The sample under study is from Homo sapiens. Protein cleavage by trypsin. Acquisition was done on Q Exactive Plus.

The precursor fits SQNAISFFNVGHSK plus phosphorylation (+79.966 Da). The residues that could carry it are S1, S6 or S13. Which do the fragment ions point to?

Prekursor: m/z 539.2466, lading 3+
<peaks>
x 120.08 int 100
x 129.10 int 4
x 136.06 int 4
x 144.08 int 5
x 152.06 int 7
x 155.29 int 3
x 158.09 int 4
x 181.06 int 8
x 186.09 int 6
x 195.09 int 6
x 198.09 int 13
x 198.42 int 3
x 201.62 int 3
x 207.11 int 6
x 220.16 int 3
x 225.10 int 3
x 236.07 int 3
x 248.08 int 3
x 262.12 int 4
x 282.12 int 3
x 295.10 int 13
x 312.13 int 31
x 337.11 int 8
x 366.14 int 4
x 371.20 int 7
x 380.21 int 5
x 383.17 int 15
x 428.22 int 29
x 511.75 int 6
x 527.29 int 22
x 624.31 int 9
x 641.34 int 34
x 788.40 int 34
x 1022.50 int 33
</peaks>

Ion evidence (y_9++ at 511.75 and y_9 at 1022.50) fits S1, not S6. The site that agrees with y_6 at 641.34, y_7 at 788.40 and y_9 at 1022.50 is S1 and not S13. Localized to S1: S(ph)QNAISFFNVGHSK.

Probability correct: 99%
Peak identities: 120.08 (imm F), 129.10 (y_1-H2O), 158.09 (NA-CO internal), 186.09 (NA internal), 195.09 (GH internal), 198.09 (b_2-H3PO4), 225.10 (HS internal), 262.12 (FN internal), 282.12 (GHS internal), 312.13 (b_3-H3PO4), 371.20 (y_3), 383.17 (b_4-H3PO4), 428.22 (y_4), 511.75 (y_9++), 527.29 (y_5), 624.31 (y_6-NH3), 641.34 (y_6), 788.40 (y_7), 1022.50 (y_9)